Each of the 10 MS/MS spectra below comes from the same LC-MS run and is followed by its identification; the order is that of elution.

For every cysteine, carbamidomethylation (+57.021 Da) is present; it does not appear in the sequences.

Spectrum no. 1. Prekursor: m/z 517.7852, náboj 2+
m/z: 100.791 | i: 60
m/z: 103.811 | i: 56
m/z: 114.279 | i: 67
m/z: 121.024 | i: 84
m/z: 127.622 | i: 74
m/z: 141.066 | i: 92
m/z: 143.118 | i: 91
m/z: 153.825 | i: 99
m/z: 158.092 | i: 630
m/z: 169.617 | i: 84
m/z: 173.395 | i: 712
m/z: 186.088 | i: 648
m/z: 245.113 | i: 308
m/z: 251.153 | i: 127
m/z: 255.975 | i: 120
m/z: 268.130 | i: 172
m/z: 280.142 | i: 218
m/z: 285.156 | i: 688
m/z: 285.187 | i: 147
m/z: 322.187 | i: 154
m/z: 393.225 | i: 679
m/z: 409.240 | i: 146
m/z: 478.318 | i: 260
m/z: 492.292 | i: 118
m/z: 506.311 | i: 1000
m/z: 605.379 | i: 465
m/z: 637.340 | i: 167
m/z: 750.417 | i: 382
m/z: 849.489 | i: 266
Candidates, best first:
1) NAVLAAHLPE (prob. 0.85)
Interpreted peaks:
m/z: 100.791 | i: 60 | annotation: unassigned
m/z: 103.811 | i: 56 | annotation: unassigned
m/z: 114.279 | i: 67 | annotation: unassigned
m/z: 121.024 | i: 84 | annotation: unassigned
m/z: 127.622 | i: 74 | annotation: unassigned
m/z: 141.066 | i: 92 | annotation: unassigned
m/z: 143.118 | i: 91 | annotation: unassigned
m/z: 153.825 | i: 99 | annotation: unassigned
m/z: 158.092 | i: 630 | annotation: a2
m/z: 169.617 | i: 84 | annotation: unassigned
m/z: 173.395 | i: 712 | annotation: unassigned
m/z: 186.088 | i: 648 | annotation: b2
m/z: 245.113 | i: 308 | annotation: y2
m/z: 251.153 | i: 127 | annotation: int(HL)
m/z: 255.975 | i: 120 | annotation: unassigned
m/z: 268.130 | i: 172 | annotation: b3-NH3
m/z: 280.142 | i: 218 | annotation: int(AAH)
m/z: 285.156 | i: 688 | annotation: b3
m/z: 285.187 | i: 147 | annotation: unassigned
m/z: 322.187 | i: 154 | annotation: int(AHL)
m/z: 393.225 | i: 679 | annotation: int(LAAH)
m/z: 409.240 | i: 146 | annotation: unassigned
m/z: 478.318 | i: 260 | annotation: unassigned
m/z: 492.292 | i: 118 | annotation: unassigned
m/z: 506.311 | i: 1000 | annotation: unassigned
m/z: 605.379 | i: 465 | annotation: unassigned
m/z: 637.340 | i: 167 | annotation: y6
m/z: 750.417 | i: 382 | annotation: y7
m/z: 849.489 | i: 266 | annotation: y8

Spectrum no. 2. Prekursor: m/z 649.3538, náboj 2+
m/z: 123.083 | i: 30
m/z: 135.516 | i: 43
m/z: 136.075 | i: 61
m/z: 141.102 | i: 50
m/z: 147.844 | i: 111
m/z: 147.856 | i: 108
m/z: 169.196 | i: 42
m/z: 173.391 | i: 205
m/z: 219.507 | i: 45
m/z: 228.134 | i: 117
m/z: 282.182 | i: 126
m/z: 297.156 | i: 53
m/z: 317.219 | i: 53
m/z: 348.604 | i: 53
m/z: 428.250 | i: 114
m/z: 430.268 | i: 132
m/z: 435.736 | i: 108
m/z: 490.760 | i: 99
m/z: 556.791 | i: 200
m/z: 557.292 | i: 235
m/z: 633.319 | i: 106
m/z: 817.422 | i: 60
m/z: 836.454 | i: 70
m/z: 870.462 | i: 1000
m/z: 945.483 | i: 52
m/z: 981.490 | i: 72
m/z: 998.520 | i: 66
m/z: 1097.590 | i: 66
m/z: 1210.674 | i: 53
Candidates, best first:
1) LSVQPLDDPVSK (prob. 0.90)
Interpreted peaks:
m/z: 123.083 | i: 30 | annotation: unassigned
m/z: 135.516 | i: 43 | annotation: unassigned
m/z: 136.075 | i: 61 | annotation: unassigned
m/z: 141.102 | i: 50 | annotation: unassigned
m/z: 147.844 | i: 111 | annotation: unassigned
m/z: 147.856 | i: 108 | annotation: unassigned
m/z: 169.196 | i: 42 | annotation: unassigned
m/z: 173.391 | i: 205 | annotation: unassigned
m/z: 219.507 | i: 45 | annotation: unassigned
m/z: 228.134 | i: 117 | annotation: int(VQ)
m/z: 282.182 | i: 126 | annotation: b3-H2O
m/z: 297.156 | i: 53 | annotation: unassigned
m/z: 317.219 | i: 53 | annotation: unassigned
m/z: 348.604 | i: 53 | annotation: unassigned
m/z: 428.250 | i: 114 | annotation: b4
m/z: 430.268 | i: 132 | annotation: y4
m/z: 435.736 | i: 108 | annotation: y8²⁺
m/z: 490.760 | i: 99 | annotation: y9-H2O²⁺
m/z: 556.791 | i: 200 | annotation: unassigned
m/z: 557.292 | i: 235 | annotation: unassigned
m/z: 633.319 | i: 106 | annotation: unassigned
m/z: 817.422 | i: 60 | annotation: unassigned
m/z: 836.454 | i: 70 | annotation: unassigned
m/z: 870.462 | i: 1000 | annotation: y8
m/z: 945.483 | i: 52 | annotation: unassigned
m/z: 981.490 | i: 72 | annotation: y9-NH3
m/z: 998.520 | i: 66 | annotation: y9
m/z: 1097.590 | i: 66 | annotation: y10
m/z: 1210.674 | i: 53 | annotation: unassigned

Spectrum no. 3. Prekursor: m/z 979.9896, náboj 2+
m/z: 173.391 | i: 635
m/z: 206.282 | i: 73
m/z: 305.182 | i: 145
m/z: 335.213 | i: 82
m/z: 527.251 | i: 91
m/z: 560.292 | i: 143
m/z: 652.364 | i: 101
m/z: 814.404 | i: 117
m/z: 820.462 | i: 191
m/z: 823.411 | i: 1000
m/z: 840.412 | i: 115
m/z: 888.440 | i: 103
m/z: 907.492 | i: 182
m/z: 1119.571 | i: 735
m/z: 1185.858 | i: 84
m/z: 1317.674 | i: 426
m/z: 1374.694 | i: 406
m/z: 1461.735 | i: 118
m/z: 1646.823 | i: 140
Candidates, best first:
1) LAEPSSGPTPN[Deamidated]SPAFTVSAK (prob. 0.90)
Interpreted peaks:
m/z: 173.391 | i: 635 | annotation: unassigned
m/z: 206.282 | i: 73 | annotation: unassigned
m/z: 305.182 | i: 145 | annotation: y3
m/z: 335.213 | i: 82 | annotation: unassigned
m/z: 527.251 | i: 91 | annotation: int(PSSGPT)
m/z: 560.292 | i: 143 | annotation: y11²⁺
m/z: 652.364 | i: 101 | annotation: y6
m/z: 814.404 | i: 117 | annotation: y17-H2O²⁺
m/z: 820.462 | i: 191 | annotation: y8
m/z: 823.411 | i: 1000 | annotation: y17²⁺
m/z: 840.412 | i: 115 | annotation: b9
m/z: 888.440 | i: 103 | annotation: unassigned
m/z: 907.492 | i: 182 | annotation: y9
m/z: 1119.571 | i: 735 | annotation: y11
m/z: 1185.858 | i: 84 | annotation: unassigned
m/z: 1317.674 | i: 426 | annotation: y13
m/z: 1374.694 | i: 406 | annotation: y14
m/z: 1461.735 | i: 118 | annotation: y15
m/z: 1646.823 | i: 140 | annotation: unassigned

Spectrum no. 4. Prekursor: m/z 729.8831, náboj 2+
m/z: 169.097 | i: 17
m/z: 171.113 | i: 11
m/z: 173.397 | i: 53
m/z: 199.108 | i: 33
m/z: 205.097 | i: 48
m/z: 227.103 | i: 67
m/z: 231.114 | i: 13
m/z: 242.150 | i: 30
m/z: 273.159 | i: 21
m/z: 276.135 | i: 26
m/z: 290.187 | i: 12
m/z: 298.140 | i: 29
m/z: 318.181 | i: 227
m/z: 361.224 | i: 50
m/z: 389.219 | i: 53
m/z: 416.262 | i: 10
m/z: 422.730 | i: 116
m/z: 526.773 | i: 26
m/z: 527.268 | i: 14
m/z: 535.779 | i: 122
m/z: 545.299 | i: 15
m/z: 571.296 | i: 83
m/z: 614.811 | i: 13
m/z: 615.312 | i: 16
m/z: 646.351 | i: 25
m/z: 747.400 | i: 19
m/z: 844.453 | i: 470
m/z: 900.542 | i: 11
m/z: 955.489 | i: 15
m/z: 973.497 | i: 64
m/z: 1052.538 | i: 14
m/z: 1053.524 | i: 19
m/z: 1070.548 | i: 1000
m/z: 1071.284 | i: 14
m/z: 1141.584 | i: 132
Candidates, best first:
1) FGIAPEPTTEQLR (prob. 0.99)
Interpreted peaks:
m/z: 169.097 | i: 17 | annotation: int(AP)
m/z: 171.113 | i: 11 | annotation: int(GI)
m/z: 173.397 | i: 53 | annotation: unassigned
m/z: 199.108 | i: 33 | annotation: int(PT)
m/z: 205.097 | i: 48 | annotation: b2
m/z: 227.103 | i: 67 | annotation: int(PE)
m/z: 231.114 | i: 13 | annotation: unassigned
m/z: 242.150 | i: 30 | annotation: int(QL)
m/z: 273.159 | i: 21 | annotation: unassigned
m/z: 276.135 | i: 26 | annotation: unassigned
m/z: 290.187 | i: 12 | annotation: a3
m/z: 298.140 | i: 29 | annotation: int(APE)
m/z: 318.181 | i: 227 | annotation: b3
m/z: 361.224 | i: 50 | annotation: a4
m/z: 389.219 | i: 53 | annotation: b4
m/z: 416.262 | i: 10 | annotation: y3
m/z: 422.730 | i: 116 | annotation: y7²⁺
m/z: 526.773 | i: 26 | annotation: y9-H2O²⁺
m/z: 527.268 | i: 14 | annotation: y9-NH3²⁺
m/z: 535.779 | i: 122 | annotation: y9²⁺
m/z: 545.299 | i: 15 | annotation: y4
m/z: 571.296 | i: 83 | annotation: y10²⁺
m/z: 614.811 | i: 13 | annotation: unassigned
m/z: 615.312 | i: 16 | annotation: b6
m/z: 646.351 | i: 25 | annotation: y5
m/z: 747.400 | i: 19 | annotation: y6
m/z: 844.453 | i: 470 | annotation: y7
m/z: 900.542 | i: 11 | annotation: unassigned
m/z: 955.489 | i: 15 | annotation: y8-H2O
m/z: 973.497 | i: 64 | annotation: y8
m/z: 1052.538 | i: 14 | annotation: y9-H2O
m/z: 1053.524 | i: 19 | annotation: y9-NH3
m/z: 1070.548 | i: 1000 | annotation: y9
m/z: 1071.284 | i: 14 | annotation: unassigned
m/z: 1141.584 | i: 132 | annotation: y10

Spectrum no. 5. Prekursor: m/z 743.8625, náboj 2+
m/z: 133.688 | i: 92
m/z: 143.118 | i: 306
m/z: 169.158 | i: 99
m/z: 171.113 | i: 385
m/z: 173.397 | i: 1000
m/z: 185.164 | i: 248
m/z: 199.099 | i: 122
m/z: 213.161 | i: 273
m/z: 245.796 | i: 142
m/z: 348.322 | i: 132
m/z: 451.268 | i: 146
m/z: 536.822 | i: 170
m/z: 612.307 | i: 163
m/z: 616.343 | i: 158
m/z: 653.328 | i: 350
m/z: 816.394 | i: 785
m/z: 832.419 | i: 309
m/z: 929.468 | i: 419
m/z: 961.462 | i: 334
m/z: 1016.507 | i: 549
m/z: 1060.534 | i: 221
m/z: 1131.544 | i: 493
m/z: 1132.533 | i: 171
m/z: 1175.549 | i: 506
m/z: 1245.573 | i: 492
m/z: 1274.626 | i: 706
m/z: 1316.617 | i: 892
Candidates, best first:
1) AVANN[Deamidated]SLYDSYIR (prob. 0.95)
Interpreted peaks:
m/z: 133.688 | i: 92 | annotation: unassigned
m/z: 143.118 | i: 306 | annotation: a2
m/z: 169.158 | i: 99 | annotation: unassigned
m/z: 171.113 | i: 385 | annotation: b2
m/z: 173.397 | i: 1000 | annotation: unassigned
m/z: 185.164 | i: 248 | annotation: unassigned
m/z: 199.099 | i: 122 | annotation: unassigned
m/z: 213.161 | i: 273 | annotation: unassigned
m/z: 245.796 | i: 142 | annotation: unassigned
m/z: 348.322 | i: 132 | annotation: unassigned
m/z: 451.268 | i: 146 | annotation: y3
m/z: 536.822 | i: 170 | annotation: unassigned
m/z: 612.307 | i: 163 | annotation: unassigned
m/z: 616.343 | i: 158 | annotation: unassigned
m/z: 653.328 | i: 350 | annotation: y5
m/z: 816.394 | i: 785 | annotation: y6
m/z: 832.419 | i: 309 | annotation: unassigned
m/z: 929.468 | i: 419 | annotation: y7
m/z: 961.462 | i: 334 | annotation: unassigned
m/z: 1016.507 | i: 549 | annotation: y8
m/z: 1060.534 | i: 221 | annotation: unassigned
m/z: 1131.544 | i: 493 | annotation: y9
m/z: 1132.533 | i: 171 | annotation: unassigned
m/z: 1175.549 | i: 506 | annotation: unassigned
m/z: 1245.573 | i: 492 | annotation: y10
m/z: 1274.626 | i: 706 | annotation: unassigned
m/z: 1316.617 | i: 892 | annotation: y11

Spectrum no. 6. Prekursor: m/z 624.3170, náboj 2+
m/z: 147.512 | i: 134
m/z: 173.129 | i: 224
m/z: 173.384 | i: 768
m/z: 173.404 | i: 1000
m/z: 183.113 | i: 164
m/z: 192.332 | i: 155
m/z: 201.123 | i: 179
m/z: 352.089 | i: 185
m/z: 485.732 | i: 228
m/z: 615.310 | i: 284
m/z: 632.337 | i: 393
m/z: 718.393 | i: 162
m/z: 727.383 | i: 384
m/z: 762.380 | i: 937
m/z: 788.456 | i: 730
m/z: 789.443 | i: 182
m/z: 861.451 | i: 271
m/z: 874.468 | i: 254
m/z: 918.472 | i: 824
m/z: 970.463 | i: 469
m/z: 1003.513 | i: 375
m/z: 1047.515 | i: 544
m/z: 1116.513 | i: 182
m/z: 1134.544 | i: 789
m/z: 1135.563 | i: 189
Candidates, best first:
1) LSEGVFRPDDL (prob. 0.99)
Interpreted peaks:
m/z: 147.512 | i: 134 | annotation: unassigned
m/z: 173.129 | i: 224 | annotation: a2
m/z: 173.384 | i: 768 | annotation: unassigned
m/z: 173.404 | i: 1000 | annotation: unassigned
m/z: 183.113 | i: 164 | annotation: b2-H2O
m/z: 192.332 | i: 155 | annotation: unassigned
m/z: 201.123 | i: 179 | annotation: b2
m/z: 352.089 | i: 185 | annotation: unassigned
m/z: 485.732 | i: 228 | annotation: unassigned
m/z: 615.310 | i: 284 | annotation: y5
m/z: 632.337 | i: 393 | annotation: unassigned
m/z: 718.393 | i: 162 | annotation: unassigned
m/z: 727.383 | i: 384 | annotation: unassigned
m/z: 762.380 | i: 937 | annotation: y6
m/z: 788.456 | i: 730 | annotation: unassigned
m/z: 789.443 | i: 182 | annotation: unassigned
m/z: 861.451 | i: 271 | annotation: y7
m/z: 874.468 | i: 254 | annotation: unassigned
m/z: 918.472 | i: 824 | annotation: y8
m/z: 970.463 | i: 469 | annotation: unassigned
m/z: 1003.513 | i: 375 | annotation: unassigned
m/z: 1047.515 | i: 544 | annotation: y9
m/z: 1116.513 | i: 182 | annotation: unassigned
m/z: 1134.544 | i: 789 | annotation: y10
m/z: 1135.563 | i: 189 | annotation: unassigned

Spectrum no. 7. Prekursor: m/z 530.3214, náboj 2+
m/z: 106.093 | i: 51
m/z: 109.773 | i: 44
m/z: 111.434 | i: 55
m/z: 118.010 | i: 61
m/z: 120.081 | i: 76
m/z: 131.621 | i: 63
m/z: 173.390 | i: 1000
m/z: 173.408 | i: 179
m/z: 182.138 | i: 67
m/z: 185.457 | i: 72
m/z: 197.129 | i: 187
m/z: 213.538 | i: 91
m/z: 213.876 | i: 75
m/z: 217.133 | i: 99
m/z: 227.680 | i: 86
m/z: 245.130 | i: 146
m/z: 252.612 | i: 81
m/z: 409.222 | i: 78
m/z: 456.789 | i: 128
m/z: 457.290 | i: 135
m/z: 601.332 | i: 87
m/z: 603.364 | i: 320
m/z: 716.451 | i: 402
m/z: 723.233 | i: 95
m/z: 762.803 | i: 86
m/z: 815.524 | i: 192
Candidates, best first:
1) FPVLFAIPR (prob. 0.99)
Interpreted peaks:
m/z: 106.093 | i: 51 | annotation: unassigned
m/z: 109.773 | i: 44 | annotation: unassigned
m/z: 111.434 | i: 55 | annotation: unassigned
m/z: 118.010 | i: 61 | annotation: unassigned
m/z: 120.081 | i: 76 | annotation: immonium F
m/z: 131.621 | i: 63 | annotation: unassigned
m/z: 173.390 | i: 1000 | annotation: unassigned
m/z: 173.408 | i: 179 | annotation: unassigned
m/z: 182.138 | i: 67 | annotation: unassigned
m/z: 185.457 | i: 72 | annotation: unassigned
m/z: 197.129 | i: 187 | annotation: unassigned
m/z: 213.538 | i: 91 | annotation: unassigned
m/z: 213.876 | i: 75 | annotation: unassigned
m/z: 217.133 | i: 99 | annotation: a2
m/z: 227.680 | i: 86 | annotation: unassigned
m/z: 245.130 | i: 146 | annotation: b2
m/z: 252.612 | i: 81 | annotation: unassigned
m/z: 409.222 | i: 78 | annotation: unassigned
m/z: 456.789 | i: 128 | annotation: y8²⁺
m/z: 457.290 | i: 135 | annotation: b4
m/z: 601.332 | i: 87 | annotation: unassigned
m/z: 603.364 | i: 320 | annotation: y5
m/z: 716.451 | i: 402 | annotation: y6
m/z: 723.233 | i: 95 | annotation: unassigned
m/z: 762.803 | i: 86 | annotation: unassigned
m/z: 815.524 | i: 192 | annotation: y7

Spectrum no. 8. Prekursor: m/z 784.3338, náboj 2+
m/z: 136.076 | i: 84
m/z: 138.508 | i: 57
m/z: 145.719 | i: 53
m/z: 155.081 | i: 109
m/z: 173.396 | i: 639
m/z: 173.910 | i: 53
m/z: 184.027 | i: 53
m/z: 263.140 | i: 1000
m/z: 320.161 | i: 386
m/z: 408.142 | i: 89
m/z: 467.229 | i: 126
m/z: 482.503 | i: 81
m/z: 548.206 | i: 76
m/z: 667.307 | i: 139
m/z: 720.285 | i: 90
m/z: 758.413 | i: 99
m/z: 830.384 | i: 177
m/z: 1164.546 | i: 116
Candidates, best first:
1) YDEASATYAEFGPF (prob. 0.90)
Interpreted peaks:
m/z: 136.076 | i: 84 | annotation: immonium Y
m/z: 138.508 | i: 57 | annotation: unassigned
m/z: 145.719 | i: 53 | annotation: unassigned
m/z: 155.081 | i: 109 | annotation: int(GP)
m/z: 173.396 | i: 639 | annotation: unassigned
m/z: 173.910 | i: 53 | annotation: unassigned
m/z: 184.027 | i: 53 | annotation: unassigned
m/z: 263.140 | i: 1000 | annotation: y2
m/z: 320.161 | i: 386 | annotation: y3
m/z: 408.142 | i: 89 | annotation: b3
m/z: 467.229 | i: 126 | annotation: y4
m/z: 482.503 | i: 81 | annotation: unassigned
m/z: 548.206 | i: 76 | annotation: b5-H2O
m/z: 667.307 | i: 139 | annotation: y6
m/z: 720.285 | i: 90 | annotation: b7-H2O
m/z: 758.413 | i: 99 | annotation: unassigned
m/z: 830.384 | i: 177 | annotation: y7
m/z: 1164.546 | i: 116 | annotation: unassigned

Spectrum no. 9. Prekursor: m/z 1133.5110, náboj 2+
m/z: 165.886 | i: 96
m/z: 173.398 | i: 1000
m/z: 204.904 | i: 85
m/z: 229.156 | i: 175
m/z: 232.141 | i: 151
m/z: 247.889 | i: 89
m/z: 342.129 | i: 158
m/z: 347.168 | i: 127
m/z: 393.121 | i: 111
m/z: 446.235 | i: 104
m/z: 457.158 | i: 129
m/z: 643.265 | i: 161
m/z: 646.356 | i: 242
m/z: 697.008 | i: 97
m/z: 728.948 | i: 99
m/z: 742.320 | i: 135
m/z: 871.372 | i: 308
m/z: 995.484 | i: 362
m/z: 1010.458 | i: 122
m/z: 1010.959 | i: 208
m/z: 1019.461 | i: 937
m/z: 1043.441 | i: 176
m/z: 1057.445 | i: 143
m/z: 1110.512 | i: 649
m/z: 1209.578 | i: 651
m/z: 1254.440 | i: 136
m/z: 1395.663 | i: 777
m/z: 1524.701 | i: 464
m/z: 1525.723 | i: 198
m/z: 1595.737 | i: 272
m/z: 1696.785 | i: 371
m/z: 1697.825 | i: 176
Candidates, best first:
1) IDPDETAEWVDSFDSLVDGR (prob. 0.99)
Interpreted peaks:
m/z: 165.886 | i: 96 | annotation: unassigned
m/z: 173.398 | i: 1000 | annotation: unassigned
m/z: 204.904 | i: 85 | annotation: unassigned
m/z: 229.156 | i: 175 | annotation: unassigned
m/z: 232.141 | i: 151 | annotation: y2
m/z: 247.889 | i: 89 | annotation: unassigned
m/z: 342.129 | i: 158 | annotation: int(PDE)
m/z: 347.168 | i: 127 | annotation: y3
m/z: 393.121 | i: 111 | annotation: unassigned
m/z: 446.235 | i: 104 | annotation: y4
m/z: 457.158 | i: 129 | annotation: int(DPDE)
m/z: 643.265 | i: 161 | annotation: unassigned
m/z: 646.356 | i: 242 | annotation: y6
m/z: 697.008 | i: 97 | annotation: unassigned
m/z: 728.948 | i: 99 | annotation: unassigned
m/z: 742.320 | i: 135 | annotation: b7
m/z: 871.372 | i: 308 | annotation: b8
m/z: 995.484 | i: 362 | annotation: y9
m/z: 1010.458 | i: 122 | annotation: y18-H2O²⁺
m/z: 1010.959 | i: 208 | annotation: y18-NH3²⁺
m/z: 1019.461 | i: 937 | annotation: y18²⁺
m/z: 1043.441 | i: 176 | annotation: unassigned
m/z: 1057.445 | i: 143 | annotation: b9
m/z: 1110.512 | i: 649 | annotation: y10
m/z: 1209.578 | i: 651 | annotation: y11
m/z: 1254.440 | i: 136 | annotation: unassigned
m/z: 1395.663 | i: 777 | annotation: y12
m/z: 1524.701 | i: 464 | annotation: y13
m/z: 1525.723 | i: 198 | annotation: unassigned
m/z: 1595.737 | i: 272 | annotation: y14
m/z: 1696.785 | i: 371 | annotation: y15
m/z: 1697.825 | i: 176 | annotation: unassigned

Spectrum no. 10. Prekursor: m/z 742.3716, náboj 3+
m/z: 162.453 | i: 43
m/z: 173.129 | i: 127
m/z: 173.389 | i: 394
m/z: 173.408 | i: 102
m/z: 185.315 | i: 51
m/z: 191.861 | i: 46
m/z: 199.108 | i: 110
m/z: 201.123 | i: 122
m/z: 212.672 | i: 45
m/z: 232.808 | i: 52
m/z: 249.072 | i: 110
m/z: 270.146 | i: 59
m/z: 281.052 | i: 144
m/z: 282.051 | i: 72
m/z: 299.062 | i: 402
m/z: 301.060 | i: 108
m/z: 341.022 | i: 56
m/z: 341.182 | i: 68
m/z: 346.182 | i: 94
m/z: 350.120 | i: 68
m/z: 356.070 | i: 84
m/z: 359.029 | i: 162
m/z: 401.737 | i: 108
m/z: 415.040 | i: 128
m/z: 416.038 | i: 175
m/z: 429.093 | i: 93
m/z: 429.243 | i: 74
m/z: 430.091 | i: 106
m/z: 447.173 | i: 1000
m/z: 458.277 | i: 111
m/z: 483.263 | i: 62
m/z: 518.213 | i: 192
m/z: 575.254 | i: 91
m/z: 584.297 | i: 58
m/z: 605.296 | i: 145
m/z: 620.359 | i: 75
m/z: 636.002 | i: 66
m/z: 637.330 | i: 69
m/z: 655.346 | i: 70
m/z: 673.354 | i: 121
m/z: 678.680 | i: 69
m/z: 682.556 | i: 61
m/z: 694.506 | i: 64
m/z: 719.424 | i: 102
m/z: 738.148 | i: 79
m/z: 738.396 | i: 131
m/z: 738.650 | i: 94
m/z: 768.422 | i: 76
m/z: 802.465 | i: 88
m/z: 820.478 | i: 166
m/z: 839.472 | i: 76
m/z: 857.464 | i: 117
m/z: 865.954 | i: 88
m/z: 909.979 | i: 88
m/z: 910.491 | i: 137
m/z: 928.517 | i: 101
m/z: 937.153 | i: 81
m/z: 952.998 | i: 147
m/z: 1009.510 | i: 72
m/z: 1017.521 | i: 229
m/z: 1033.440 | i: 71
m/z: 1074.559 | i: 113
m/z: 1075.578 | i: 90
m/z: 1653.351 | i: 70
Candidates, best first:
1) SLSAAATAIAAFVGFTEVAPTDD (prob. 0.90)
Interpreted peaks:
m/z: 162.453 | i: 43 | annotation: unassigned
m/z: 173.129 | i: 127 | annotation: a2
m/z: 173.389 | i: 394 | annotation: unassigned
m/z: 173.408 | i: 102 | annotation: unassigned
m/z: 185.315 | i: 51 | annotation: unassigned
m/z: 191.861 | i: 46 | annotation: unassigned
m/z: 199.108 | i: 110 | annotation: unassigned
m/z: 201.123 | i: 122 | annotation: b2
m/z: 212.672 | i: 45 | annotation: unassigned
m/z: 232.808 | i: 52 | annotation: unassigned
m/z: 249.072 | i: 110 | annotation: y2
m/z: 270.146 | i: 59 | annotation: b3-H2O
m/z: 281.052 | i: 144 | annotation: unassigned
m/z: 282.051 | i: 72 | annotation: unassigned
m/z: 299.062 | i: 402 | annotation: unassigned
m/z: 301.060 | i: 108 | annotation: unassigned
m/z: 341.022 | i: 56 | annotation: unassigned
m/z: 341.182 | i: 68 | annotation: b4-H2O
m/z: 346.182 | i: 94 | annotation: unassigned
m/z: 350.120 | i: 68 | annotation: y3
m/z: 356.070 | i: 84 | annotation: unassigned
m/z: 359.029 | i: 162 | annotation: unassigned
m/z: 401.737 | i: 108 | annotation: unassigned
m/z: 415.040 | i: 128 | annotation: unassigned
m/z: 416.038 | i: 175 | annotation: unassigned
m/z: 429.093 | i: 93 | annotation: unassigned
m/z: 429.243 | i: 74 | annotation: unassigned
m/z: 430.091 | i: 106 | annotation: unassigned
m/z: 447.173 | i: 1000 | annotation: y4
m/z: 458.277 | i: 111 | annotation: unassigned
m/z: 483.263 | i: 62 | annotation: b6-H2O
m/z: 518.213 | i: 192 | annotation: y5
m/z: 575.254 | i: 91 | annotation: unassigned
m/z: 584.297 | i: 58 | annotation: b7-H2O
m/z: 605.296 | i: 145 | annotation: unassigned
m/z: 620.359 | i: 75 | annotation: unassigned
m/z: 636.002 | i: 66 | annotation: unassigned
m/z: 637.330 | i: 69 | annotation: unassigned
m/z: 655.346 | i: 70 | annotation: b8-H2O
m/z: 673.354 | i: 121 | annotation: b8
m/z: 678.680 | i: 69 | annotation: unassigned
m/z: 682.556 | i: 61 | annotation: unassigned
m/z: 694.506 | i: 64 | annotation: unassigned
m/z: 719.424 | i: 102 | annotation: unassigned
m/z: 738.148 | i: 79 | annotation: unassigned
m/z: 738.396 | i: 131 | annotation: unassigned
m/z: 738.650 | i: 94 | annotation: unassigned
m/z: 768.422 | i: 76 | annotation: b9-H2O
m/z: 802.465 | i: 88 | annotation: unassigned
m/z: 820.478 | i: 166 | annotation: unassigned
m/z: 839.472 | i: 76 | annotation: b10-H2O
m/z: 857.464 | i: 117 | annotation: b10
m/z: 865.954 | i: 88 | annotation: unassigned
m/z: 909.979 | i: 88 | annotation: unassigned
m/z: 910.491 | i: 137 | annotation: b11-H2O
m/z: 928.517 | i: 101 | annotation: b11
m/z: 937.153 | i: 81 | annotation: unassigned
m/z: 952.998 | i: 147 | annotation: unassigned
m/z: 1009.510 | i: 72 | annotation: unassigned
m/z: 1017.521 | i: 229 | annotation: unassigned
m/z: 1033.440 | i: 71 | annotation: y10-H2O
m/z: 1074.559 | i: 113 | annotation: unassigned
m/z: 1075.578 | i: 90 | annotation: b12
m/z: 1653.351 | i: 70 | annotation: unassigned

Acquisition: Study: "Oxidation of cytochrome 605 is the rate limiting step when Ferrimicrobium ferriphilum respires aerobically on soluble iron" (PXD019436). Source organism: Ferrimicrobium acidiphilum DSM 19497. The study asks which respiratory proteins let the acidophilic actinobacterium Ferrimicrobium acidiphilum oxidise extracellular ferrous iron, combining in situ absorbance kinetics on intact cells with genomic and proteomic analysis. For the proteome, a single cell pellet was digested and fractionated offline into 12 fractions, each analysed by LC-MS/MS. Digested with trypsin. Measured on Orbitrap Fusion (HCD).